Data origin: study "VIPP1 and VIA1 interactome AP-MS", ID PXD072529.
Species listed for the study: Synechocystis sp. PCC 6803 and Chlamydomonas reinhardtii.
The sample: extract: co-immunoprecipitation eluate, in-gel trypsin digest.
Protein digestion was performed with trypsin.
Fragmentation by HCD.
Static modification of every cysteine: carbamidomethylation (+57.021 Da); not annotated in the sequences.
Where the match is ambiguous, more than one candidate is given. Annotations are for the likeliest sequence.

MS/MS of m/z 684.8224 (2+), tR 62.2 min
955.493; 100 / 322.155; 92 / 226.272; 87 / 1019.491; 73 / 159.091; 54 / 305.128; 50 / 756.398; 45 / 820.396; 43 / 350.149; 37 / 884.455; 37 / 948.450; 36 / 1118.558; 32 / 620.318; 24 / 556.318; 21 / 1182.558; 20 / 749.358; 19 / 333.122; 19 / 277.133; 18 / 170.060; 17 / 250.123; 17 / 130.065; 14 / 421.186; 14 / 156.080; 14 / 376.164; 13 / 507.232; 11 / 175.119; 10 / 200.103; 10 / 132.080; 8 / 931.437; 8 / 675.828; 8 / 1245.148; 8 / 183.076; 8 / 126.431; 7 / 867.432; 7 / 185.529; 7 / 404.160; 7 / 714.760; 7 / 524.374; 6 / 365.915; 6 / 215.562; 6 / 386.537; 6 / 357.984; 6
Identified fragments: 175.119 y1, 507.232 y4, 620.318 y5, 749.358 y6, 820.396 y7, 948.450 y8, 1019.491 y9, 1182.558 y10, 350.149 b2, 421.186 b3, 556.318 y5-CH4SO, 756.398 y7-CH4SO, 884.455 y8-CH4SO, 931.437 y8-NH3, 955.493 y9-CH4SO, 1118.558 y10-CH4SO, 322.155 a2, 200.103 int. AQ, 333.122 int. M[Oxidation]NA, 159.091 immonium W
Candidate: WYAQAELM[Oxidation]NAR
Confidence: firm
Modified residues: oxidation on M8
Explained intensity: 68%
Bond coverage: 8 of 10
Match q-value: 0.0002